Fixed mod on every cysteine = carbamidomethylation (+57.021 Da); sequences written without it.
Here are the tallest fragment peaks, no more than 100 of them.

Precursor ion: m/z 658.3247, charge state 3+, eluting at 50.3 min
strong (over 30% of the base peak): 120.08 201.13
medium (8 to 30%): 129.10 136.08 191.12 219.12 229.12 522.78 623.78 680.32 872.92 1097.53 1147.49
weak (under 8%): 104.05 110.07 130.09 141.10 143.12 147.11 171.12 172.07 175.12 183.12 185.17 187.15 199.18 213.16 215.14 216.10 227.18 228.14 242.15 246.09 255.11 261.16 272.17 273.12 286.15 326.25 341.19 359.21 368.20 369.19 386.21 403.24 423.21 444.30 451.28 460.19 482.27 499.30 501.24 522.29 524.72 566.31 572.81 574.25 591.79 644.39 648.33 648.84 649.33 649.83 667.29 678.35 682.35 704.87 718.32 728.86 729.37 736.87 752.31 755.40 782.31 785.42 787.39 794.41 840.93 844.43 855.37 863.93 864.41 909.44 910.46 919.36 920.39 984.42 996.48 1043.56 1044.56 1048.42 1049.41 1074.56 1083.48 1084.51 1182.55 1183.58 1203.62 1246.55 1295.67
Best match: DLGNTLIVVEHDEDTM(ox)R
Posterior probability: 0.99
PTMs: oxidation on M16
Theoretical neutral mass: 1971.9208 Da
Error: +15.9 ppm
Backbone bonds with an ion: 13 of 16
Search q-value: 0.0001
Precursor neutral mass: 1971.952 Da
Residues the ladder does not order: D1-L2, E13-D14, T15-M16
Matched peaks:
201.13	a2
229.12	b2
872.92	y15(2+)
623.78	y10(2+)
680.32	y11(2+)
1147.49	y9
1048.42	y8
1246.55	y10
736.87	y12(2+)
273.12	int GNT
864.41	y15-17(2+)
919.36	y7
840.93	y15-64(2+)
386.21	int LGNT
1182.55	y10-64
175.12	y1
423.21	y3
787.39	y13(2+)
286.15	b3
1083.48	y9-64
984.42	y8-64
782.31	y6
574.25	y9(2+)
104.05	M immonium
648.33	y11-64(2+)
855.37	y7-64
460.19	y7(2+)
255.11	int GNT-18
359.21	y3-64
110.07	H immonium
667.29	y5
326.25	int LIV
524.72	y8(2+)

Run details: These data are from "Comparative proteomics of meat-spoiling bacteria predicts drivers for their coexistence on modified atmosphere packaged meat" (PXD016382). Conditions of this sample: material: bacterial cells; medium: meat simulation medium; time: exponential growth phase. Protease for the digest: trypsin. Setup: Q Exactive HF-X, HCD.